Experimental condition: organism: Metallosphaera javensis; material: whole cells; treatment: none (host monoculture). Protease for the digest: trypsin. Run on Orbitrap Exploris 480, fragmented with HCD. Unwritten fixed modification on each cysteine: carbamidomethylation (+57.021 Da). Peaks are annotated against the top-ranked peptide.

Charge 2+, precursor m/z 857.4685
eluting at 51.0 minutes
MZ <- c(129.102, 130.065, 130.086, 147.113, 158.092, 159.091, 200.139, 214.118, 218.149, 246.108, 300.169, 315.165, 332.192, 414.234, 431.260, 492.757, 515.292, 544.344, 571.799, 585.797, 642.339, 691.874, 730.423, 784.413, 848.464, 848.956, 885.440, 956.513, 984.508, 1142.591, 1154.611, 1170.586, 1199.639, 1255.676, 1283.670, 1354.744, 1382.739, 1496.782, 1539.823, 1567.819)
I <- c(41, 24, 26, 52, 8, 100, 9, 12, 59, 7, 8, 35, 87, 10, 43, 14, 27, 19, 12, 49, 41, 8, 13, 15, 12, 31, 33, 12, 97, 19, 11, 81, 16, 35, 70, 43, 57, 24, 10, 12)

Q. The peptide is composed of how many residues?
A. The peptide has 16 residues.

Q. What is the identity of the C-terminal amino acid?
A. K, that is, lysine.

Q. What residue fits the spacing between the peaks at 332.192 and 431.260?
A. Spacing 99.068 -> valine (V), residue mass 99.068.

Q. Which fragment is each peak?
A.
147.113 y1
218.149 y2
332.192 y3
431.260 y4
544.344 y5
730.423 y6
1199.639 y11
246.108 b3
515.292 b5
885.440 b9
984.508 b10
492.757 b10^2
1170.586 b11
585.797 b11^2
1283.670 b12
642.339 b12^2
1382.739 b13
691.874 b13^2
1496.782 b14
1567.819 b15
784.413 b15^2
129.102 y1-H2O
130.086 y1-NH3
200.139 y2-H2O
315.165 y3-NH3
414.234 y4-NH3
956.513 a10
1142.591 a11
1255.676 a12
1354.744 a13
1539.823 a15
848.464 precursor-H2O^2
848.956 precursor-NH3^2
214.118 internal-VN
300.169 internal-WL
159.091 imm. W

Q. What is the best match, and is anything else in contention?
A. SGTIRPGSEVWLVNAK
Confidence in the match: 99%

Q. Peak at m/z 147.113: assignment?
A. m/z 147.113 is identified as y1, representing the last residue (K), charge 1+.

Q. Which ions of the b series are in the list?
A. b3, b5, b9, b10, b11, b12, b13, b14 and b15.